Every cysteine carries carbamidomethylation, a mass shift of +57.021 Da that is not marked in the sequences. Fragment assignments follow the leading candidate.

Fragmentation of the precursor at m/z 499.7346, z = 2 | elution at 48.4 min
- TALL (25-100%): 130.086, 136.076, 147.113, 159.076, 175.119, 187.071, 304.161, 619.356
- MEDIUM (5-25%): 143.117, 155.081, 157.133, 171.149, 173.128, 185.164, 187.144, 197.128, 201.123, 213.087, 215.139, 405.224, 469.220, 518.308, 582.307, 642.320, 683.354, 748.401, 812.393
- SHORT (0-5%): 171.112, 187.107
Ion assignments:
y1 +R	175.119
y3 +FM[Oxidation]	469.220
y4 +L	582.307
y5 +T	683.354
y6 +E	812.393
b2 +DA	187.071
y3-CH4SO	405.224
y4-CH4SO	518.308
y5-CH4SO	619.356
y6-CH4SO	748.401
a2	159.076
First choice: DAETLFM[Oxidation]R (99%)
Modifications: oxidation on M7; Calculated monoisotopic mass: 997.4539 Da; Precursor error: +0.8 ppm; Bonds covered: 5 of 7; Order not fixed by the main ion series: D1-A2, F6-M7

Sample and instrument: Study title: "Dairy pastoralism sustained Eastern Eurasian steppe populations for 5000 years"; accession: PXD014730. enzyme=trypsin. Instrument used: Q Exactive.